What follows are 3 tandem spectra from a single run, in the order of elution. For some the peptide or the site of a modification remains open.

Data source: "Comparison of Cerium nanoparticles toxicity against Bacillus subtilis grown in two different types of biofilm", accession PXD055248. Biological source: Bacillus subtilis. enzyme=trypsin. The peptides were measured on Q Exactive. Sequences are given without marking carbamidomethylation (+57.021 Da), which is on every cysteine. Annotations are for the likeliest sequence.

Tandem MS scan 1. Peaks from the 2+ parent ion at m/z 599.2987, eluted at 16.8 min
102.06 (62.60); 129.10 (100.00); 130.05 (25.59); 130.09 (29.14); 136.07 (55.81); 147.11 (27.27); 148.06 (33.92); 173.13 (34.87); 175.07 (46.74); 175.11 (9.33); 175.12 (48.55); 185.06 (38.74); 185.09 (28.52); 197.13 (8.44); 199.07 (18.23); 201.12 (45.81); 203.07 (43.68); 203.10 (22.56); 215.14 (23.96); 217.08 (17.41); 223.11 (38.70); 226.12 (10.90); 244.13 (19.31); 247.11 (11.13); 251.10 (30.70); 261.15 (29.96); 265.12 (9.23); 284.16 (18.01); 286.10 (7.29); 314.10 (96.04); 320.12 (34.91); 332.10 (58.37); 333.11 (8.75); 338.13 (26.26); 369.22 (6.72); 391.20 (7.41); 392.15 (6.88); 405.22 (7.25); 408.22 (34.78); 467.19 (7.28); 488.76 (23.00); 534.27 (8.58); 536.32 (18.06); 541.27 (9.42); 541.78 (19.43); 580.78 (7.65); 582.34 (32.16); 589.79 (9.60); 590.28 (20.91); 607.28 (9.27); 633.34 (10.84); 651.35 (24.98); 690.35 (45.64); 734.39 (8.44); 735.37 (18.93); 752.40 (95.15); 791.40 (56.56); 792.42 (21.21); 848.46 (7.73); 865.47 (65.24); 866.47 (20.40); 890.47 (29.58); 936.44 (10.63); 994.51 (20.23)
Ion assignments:
mz,ion
129.10,y1-18
314.10,b3-18
752.40,y6
865.47,y7
102.06,imm(E)
332.10,b3
175.07,a2
203.07,b2
185.06,b2-18
408.22,y3
261.15,y2
130.09,y1-17
147.11,y1
651.35,y5
215.14,int(LT)
488.76,y8-18^2
590.28,precursor-17^2
994.51,y8
244.13,y2-17
735.37,y6-17
199.07,int(SE-18)
536.32,y4
217.08,int(SE)
633.34,y5-18
936.44,b8
589.79,precursor-18^2
541.27,y9^2
197.13,int(LT-18)
734.39,y6-18
848.46,y7-17
391.20,y3-17
Suggested sequence: DSELTDKFNK via the M+1 peak (fairly high, 90%)
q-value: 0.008
Source protein: Arginine-binding extracellular protein ArtP (artP, P54535)
Protein's organism: Bacillus subtilis

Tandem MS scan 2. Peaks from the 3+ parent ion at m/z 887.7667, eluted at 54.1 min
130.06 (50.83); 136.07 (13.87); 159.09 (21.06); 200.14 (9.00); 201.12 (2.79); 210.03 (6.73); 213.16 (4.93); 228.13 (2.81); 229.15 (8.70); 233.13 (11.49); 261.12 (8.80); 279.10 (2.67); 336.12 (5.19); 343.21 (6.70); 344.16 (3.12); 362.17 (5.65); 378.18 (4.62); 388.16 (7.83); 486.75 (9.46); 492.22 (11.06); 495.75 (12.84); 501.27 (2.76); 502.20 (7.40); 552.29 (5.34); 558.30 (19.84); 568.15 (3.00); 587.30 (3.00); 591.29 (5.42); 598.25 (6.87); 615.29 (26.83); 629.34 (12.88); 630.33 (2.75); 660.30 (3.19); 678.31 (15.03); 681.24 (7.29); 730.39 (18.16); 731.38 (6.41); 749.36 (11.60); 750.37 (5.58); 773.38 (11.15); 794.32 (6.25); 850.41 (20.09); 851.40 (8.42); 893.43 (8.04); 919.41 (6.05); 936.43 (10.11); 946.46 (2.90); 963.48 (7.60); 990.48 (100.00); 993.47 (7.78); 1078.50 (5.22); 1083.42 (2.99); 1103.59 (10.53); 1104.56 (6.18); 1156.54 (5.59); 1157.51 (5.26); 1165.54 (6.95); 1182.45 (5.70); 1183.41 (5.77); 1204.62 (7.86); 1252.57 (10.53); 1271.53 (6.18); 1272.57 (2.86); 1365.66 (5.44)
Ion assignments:
mz,ion
990.48,y10
159.09,imm(W)
558.30,y6
730.39,y8
136.07,imm(Y)
629.34,y7
495.75,y10^2
233.13,int(PY-28)
773.38,b7
1103.59,y11
936.43,b8
486.75,y10-18^2
261.12,int(PY)
1204.62,y12
993.47,b9
343.21,y3
919.41,b8-17
362.17,int(PYT)
1156.54,b10
552.29,y11^2
336.12,int(GYD)
213.16,b2
660.30,b6
344.16,int(PYT-18)
501.27,y5
279.10,int(YD)
Suggested sequence: IVM[Oxidation]GQN[Deamidated]LYGYDWTLPYTAGGTPAR (medium, 70%); else IVM[Oxidation]GQ[Deamidated]NLYGYDWTLPYTAGGTPAR (very low, 15%)

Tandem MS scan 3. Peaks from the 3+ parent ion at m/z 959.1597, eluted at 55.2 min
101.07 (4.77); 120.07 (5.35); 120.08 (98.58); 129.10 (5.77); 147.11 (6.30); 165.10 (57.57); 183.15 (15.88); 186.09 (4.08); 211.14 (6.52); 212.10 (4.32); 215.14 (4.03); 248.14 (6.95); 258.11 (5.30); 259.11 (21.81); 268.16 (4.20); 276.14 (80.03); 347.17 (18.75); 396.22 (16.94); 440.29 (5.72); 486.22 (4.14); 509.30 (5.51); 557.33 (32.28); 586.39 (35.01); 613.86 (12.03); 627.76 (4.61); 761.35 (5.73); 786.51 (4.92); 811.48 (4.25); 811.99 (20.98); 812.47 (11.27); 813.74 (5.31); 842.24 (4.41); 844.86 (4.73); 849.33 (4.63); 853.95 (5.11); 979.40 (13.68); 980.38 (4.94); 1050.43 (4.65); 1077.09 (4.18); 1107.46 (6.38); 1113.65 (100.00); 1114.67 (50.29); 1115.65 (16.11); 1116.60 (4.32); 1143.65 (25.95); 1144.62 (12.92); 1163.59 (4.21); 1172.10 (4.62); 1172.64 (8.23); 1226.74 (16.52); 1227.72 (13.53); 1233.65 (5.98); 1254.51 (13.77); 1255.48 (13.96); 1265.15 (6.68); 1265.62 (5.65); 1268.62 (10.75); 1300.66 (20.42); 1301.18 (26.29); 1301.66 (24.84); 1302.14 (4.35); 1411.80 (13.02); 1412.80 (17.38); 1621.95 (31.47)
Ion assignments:
mz,ion
1113.65,y10
120.08,imm(F)
276.14,b2
586.39,y5
557.33,y10^2
1621.95,y15
259.11,b2-17
1300.66,y24^2
347.17,b3
1412.80,y13 iso1
396.22,int(PLGQ)
1226.74,y11
183.15,int(PL-28)
1254.51,b11
1411.80,y13
613.86,y11^2
248.14,a2
1265.15,y23^2
211.14,int(PL)
1107.46,b10
147.11,y1
129.10,y1-18
761.35,b7
440.29,int(PTLK)
258.11,int(AGE)
786.51,y7
101.07,imm(Q)
1050.43,b9
1172.10,y21^2
811.48,y15^2
1163.59,y21-17^2
268.16,int(PLG)
186.09,int(GQ)
215.14,int(TL)
Suggested sequence: FQAGELDW[Dioxidation]AGM[Oxidation]PLGQLPTESLPTLKK (fairly high, 85%)
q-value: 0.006
Source protein: Oligopeptide-binding protein OppA (oppA, P24141)
Protein's organism: Bacillus subtilis